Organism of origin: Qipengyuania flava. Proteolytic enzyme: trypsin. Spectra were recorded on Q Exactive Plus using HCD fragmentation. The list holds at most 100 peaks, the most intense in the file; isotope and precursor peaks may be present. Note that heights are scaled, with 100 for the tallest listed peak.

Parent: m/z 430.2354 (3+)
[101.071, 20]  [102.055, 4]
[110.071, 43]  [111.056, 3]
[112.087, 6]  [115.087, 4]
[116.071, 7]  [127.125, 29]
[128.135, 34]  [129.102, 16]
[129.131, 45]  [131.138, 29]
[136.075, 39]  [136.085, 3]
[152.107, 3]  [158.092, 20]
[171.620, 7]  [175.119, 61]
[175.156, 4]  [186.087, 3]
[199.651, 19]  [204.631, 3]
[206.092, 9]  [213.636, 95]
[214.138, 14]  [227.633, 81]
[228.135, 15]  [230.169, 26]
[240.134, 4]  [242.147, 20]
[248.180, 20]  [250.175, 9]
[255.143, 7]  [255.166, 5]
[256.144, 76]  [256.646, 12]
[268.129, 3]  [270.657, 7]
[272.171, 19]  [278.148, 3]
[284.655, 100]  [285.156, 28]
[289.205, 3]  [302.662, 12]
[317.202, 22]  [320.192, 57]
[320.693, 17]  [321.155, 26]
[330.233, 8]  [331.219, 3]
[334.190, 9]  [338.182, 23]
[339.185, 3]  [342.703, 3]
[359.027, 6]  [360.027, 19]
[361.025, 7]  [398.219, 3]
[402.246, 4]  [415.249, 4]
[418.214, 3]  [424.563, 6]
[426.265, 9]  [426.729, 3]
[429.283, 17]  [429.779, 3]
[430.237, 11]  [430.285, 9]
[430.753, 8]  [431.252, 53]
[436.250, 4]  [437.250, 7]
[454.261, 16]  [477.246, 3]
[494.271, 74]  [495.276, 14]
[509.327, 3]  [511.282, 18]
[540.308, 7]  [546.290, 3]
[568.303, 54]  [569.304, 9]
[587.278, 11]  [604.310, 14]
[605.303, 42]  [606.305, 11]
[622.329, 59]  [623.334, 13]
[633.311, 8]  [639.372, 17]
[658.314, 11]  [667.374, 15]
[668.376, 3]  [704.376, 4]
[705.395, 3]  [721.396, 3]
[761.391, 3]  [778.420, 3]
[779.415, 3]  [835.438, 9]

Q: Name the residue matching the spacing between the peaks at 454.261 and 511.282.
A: It works out to 57.021, which fits glycine (G) (residue mass 57.021).

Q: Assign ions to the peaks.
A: 175.12 -> y1 | 338.18 -> y2 | 437.25 -> y3 | 494.27 -> y4 | 622.33 -> y5 | 721.40 -> y6 | 778.42 -> y7 | 835.44 -> y8 | 317.20 -> b1 | 454.26 -> b2 | 227.63 -> b2++ | 511.28 -> b3 | 256.14 -> b3++ | 568.30 -> b4 | 284.66 -> b4++ | 667.37 -> b5 | 334.19 -> b5++ | 398.22 -> b6++ | 426.73 -> b7++ | 158.09 -> y1-NH3 | 321.16 -> y2-NH3 | 477.25 -> y4-NH3 | 605.30 -> y5-NH3 | 704.38 -> y6-NH3 | 761.39 -> y7-NH3 | 436.25 -> b2-H2O | 418.21 -> b7-NH3++ | 289.21 -> a1 | 426.27 -> a2 | 540.31 -> a4 | 639.37 -> a5 | 424.56 -> prec-NH3+++ | 430.24 -> prec+++ | 186.09 -> internal QG | 228.14 -> internal VQ | 285.16 -> internal GVQ | 101.07 -> Q immonium | 110.07 -> H immonium | 112.09 -> R-NH3 immonium | 136.08 -> Y immonium | 230.17 -> cleaved tag | 127.13 -> tag reporter | 128.14 -> tag reporter | 129.13 -> tag reporter | 131.14 -> tag reporter | 256.65 -> b3++ M+1 | 339.19 -> y2 M+1 | 495.28 -> y4 M+1 | 569.30 -> b4 M+1 | 606.31 -> y5-NH3 M+1 | 623.33 -> y5 M+1 | 668.38 -> b5 M+1

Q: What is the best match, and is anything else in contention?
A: [TMT6plex]-SHGGVQGVYR [99%]

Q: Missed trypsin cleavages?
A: The peptide contains none.

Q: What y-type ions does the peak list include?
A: y1, y2, y3, y4, y5, y6, y7 and y8.